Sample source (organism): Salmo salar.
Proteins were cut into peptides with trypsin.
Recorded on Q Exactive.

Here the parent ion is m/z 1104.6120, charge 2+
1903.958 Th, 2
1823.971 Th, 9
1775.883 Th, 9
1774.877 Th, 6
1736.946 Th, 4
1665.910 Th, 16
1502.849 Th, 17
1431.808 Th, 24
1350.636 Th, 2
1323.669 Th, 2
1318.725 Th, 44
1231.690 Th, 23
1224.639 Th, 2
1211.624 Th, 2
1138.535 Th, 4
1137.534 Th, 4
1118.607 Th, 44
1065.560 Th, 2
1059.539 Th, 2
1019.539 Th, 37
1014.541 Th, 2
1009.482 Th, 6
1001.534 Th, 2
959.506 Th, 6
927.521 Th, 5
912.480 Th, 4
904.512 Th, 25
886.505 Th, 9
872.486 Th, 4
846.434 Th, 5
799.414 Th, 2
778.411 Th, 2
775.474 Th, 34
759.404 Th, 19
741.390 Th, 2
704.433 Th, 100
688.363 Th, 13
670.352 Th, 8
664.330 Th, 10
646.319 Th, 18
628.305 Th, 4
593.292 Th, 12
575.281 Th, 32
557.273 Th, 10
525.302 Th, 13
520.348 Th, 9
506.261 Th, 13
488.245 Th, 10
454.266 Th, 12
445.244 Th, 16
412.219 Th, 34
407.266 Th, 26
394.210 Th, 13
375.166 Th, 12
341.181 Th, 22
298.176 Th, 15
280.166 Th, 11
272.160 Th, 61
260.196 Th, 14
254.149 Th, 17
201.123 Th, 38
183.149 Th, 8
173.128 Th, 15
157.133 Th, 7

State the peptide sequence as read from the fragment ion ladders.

Precursor m/z 1104.6120 at 2+ works out to 2207.209 Da neutral mass.

y series | from C-terminus | start H2O + H+ (19.018):
y2 260.196: +241.178 = a gap that fits K + L/I (order open)
y3 407.266: +147.070 = F
y4 520.348: +113.082 = L/I
y6 704.433: +184.085 = a gap that fits P + S (order open)
y7 775.474: +71.041 = A
y8 904.512: +129.038 = E
y9 1019.539: +115.027 = D
y10 1118.607: +99.068 = V
y11 1231.690: +113.083 = L/I
y12 1318.725: +87.035 = S
y13 1431.808: +113.083 = L/I
y14 1502.849: +71.041 = A
y15 1665.910: +163.061 = Y
y16 1736.946: +71.036 = A
y17 1823.971: +87.025 = S
Whole peptide (MH+) minus the last y ion: 384.25 = a gap, left open

The b series goes from the N-terminus, and its starting value is a proton (1.007):
b2 201.123: +200.116 = a gap that fits L/I + S, or T + V (order open)
b3 272.160: +71.037 = A

From b 272.160, y 1823.971 and the neutral mass: 113.09 = L/I

Sequence with mass gaps: (200.116 Da)ALSAYALSLVDEA(184.085 Da)LF(241.178 Da). I and L are not distinguished.

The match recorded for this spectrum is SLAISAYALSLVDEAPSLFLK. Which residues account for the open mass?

SL accounts for the 200.116 gap (calc. 200.116).
PS accounts for the 184.085 gap (calc. 184.085).
LK accounts for the 241.178 gap (calc. 241.179).
The whole peptide comes to 2207.209 Da, against 2207.209 measured.

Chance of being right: 99%
Annotation:
| m/z | ion |
|---|---|
| 173.128 | a2 |
| 201.123 | b2 |
| 254.149 | b3-H2O |
| 260.196 | y2 |
| 272.160 | b3 |
| 280.166 | internal PSL-H2O |
| 298.176 | internal PSL |
| 407.266 | y3 |
| 445.244 | internal PSLF |
| 454.266 | b5-H2O |
| 520.348 | y4 |
| 525.302 | b6-H2O |
| 688.363 | b7-H2O |
| 704.433 | y6 |
| 759.404 | b8-H2O |
| 775.474 | y7 |
| 872.486 | b9-H2O |
| 886.505 | y8-H2O |
| 904.512 | y8 |
| 1001.534 | y9-H2O |
| 1019.539 | y9 |
| 1118.607 | y10 |
| 1231.690 | y11 |
| 1318.725 | y12 |
| 1431.808 | y13 |
| 1502.849 | y14 |
| 1665.910 | y15 |
| 1736.946 | y16 |
| 1823.971 | y17 |